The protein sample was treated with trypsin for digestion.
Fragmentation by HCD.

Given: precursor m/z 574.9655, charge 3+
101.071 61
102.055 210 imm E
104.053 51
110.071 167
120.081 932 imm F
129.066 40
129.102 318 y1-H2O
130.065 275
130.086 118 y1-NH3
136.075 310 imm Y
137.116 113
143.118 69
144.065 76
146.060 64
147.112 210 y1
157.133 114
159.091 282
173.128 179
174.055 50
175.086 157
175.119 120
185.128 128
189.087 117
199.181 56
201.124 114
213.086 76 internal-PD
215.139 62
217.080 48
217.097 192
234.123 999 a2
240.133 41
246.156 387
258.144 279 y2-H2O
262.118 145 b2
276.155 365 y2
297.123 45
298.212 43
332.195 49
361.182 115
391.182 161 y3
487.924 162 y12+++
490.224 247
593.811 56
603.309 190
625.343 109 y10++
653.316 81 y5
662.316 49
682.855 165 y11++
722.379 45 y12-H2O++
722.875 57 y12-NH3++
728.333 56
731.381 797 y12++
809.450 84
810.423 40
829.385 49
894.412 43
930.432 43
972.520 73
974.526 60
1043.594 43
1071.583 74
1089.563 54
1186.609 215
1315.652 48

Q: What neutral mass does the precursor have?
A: Multiplying (m/z − 1.00728) by 3 gives a neutral mass of 1721.875 Da.

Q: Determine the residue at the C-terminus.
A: Lysine, written K.

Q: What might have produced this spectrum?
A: NFPDLDRIVYVN[+0.9840]EK (prob. 99%)